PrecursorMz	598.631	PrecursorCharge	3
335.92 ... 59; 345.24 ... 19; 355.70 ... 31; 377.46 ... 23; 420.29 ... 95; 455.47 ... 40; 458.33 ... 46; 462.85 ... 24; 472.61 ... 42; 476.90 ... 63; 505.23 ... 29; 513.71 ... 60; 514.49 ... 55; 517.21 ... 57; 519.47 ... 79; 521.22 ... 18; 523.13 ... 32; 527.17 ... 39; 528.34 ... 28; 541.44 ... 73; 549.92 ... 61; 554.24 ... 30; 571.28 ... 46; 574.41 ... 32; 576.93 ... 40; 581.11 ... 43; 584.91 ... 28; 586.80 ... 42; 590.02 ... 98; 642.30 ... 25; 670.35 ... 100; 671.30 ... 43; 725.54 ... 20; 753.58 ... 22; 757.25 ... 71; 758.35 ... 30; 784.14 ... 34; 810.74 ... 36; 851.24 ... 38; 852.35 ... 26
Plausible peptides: {"(+229.16)-GVGQADWT(+79.97)PDLGLR": "99%"}
Chemical formula: C73[13C]4H122N20[15N]O26P | Backbone bonds with an ion: 8 of 13 | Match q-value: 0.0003 | Protein match: 182 kDa tankyrase-1-binding protein (TNKS1BP1, Q9C0C2) | Location: 1275-1288 | Taxon: Homo sapiens | Residues whose order the peaks leave open: G1-Q4, P9-D10, G12-L13
Marked peaks: y6 = 670.35 | y8++ = 519.47 | b6 = 757.25 | b4 = 571.28 | y4 = 458.33 | y6 13C = 671.30 | b7++ = 472.61 | y9++ = 576.93 | y7 = 851.24 | b13++ = 810.74 | b6 13C = 758.35 | y7 13C = 852.35 | b5 = 642.30 | y7-H3PO4++ = 377.46 | b11++ = 725.54 | y3 = 345.24

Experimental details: Sample: Homo sapiens. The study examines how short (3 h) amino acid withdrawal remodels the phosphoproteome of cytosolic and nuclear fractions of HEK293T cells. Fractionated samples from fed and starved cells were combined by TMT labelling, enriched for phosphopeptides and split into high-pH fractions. The sample: strain: HEK293T; material: cells; extract: phosphopeptide enrichment (Fe-NTA); fraction: 5. Protease: trypsin. For these measurements the instrument was Orbitrap Fusion Lumos and fragmentation was done by CID. Fragments were measured at unit resolution, so match them within 0.5 m/z.